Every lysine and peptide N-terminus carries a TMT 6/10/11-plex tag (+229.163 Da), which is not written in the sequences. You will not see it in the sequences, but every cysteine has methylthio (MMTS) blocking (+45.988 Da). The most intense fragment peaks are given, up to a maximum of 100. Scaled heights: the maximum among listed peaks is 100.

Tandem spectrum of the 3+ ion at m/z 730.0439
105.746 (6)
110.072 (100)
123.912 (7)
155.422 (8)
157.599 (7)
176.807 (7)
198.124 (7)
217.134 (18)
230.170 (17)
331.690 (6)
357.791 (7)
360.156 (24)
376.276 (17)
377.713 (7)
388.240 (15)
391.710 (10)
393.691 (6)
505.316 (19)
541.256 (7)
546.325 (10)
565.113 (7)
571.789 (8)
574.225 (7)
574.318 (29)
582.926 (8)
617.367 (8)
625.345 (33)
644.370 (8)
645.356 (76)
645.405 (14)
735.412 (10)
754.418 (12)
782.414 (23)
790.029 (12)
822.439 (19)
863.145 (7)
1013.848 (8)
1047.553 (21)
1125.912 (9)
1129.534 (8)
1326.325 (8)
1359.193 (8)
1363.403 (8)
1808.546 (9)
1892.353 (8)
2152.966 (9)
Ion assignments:
- Imm-H, 110.072
- tag ion, 230.170
- int(PFD), 360.156
- y1, 376.276
- b2, 388.240
- b5^2, 391.710
- y2, 505.316
- a3, 546.325
- b3, 574.318
- b4, 645.356
- y4, 735.412
- a5, 754.418
- b5, 782.414
- y5, 822.439
- y7, 1047.553
Plausible peptides:
  GTWAHPFDPQSTEEK: confident, 99%
Modified residues: only the fixed ones | Formula: C93[13C]8H148N22[15N]2O30 | Calculated mass: 2187.1002 Da | Mass error: +4.4 ppm | Backbone bonds with an ion: 9 of 14 | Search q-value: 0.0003 | From protein: Corticosteroid-binding globulin (SERPINA6, P23775) | Order not fixed by the main ion series: G1-T2, P6-D8, P9-Q10, T12-E13

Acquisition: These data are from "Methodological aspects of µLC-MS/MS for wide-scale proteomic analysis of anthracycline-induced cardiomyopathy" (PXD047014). The origin of the sample is Oryctolagus cuniculus. Sample details: strain: New Zealand White; material: left ventricular myocardium; tmt channels: daunorubicin-treated and saline control, 3 animals each. Proteins were subjected to digestion with trypsin. Recorded with HCD fragmentation (instrument: Q Exactive).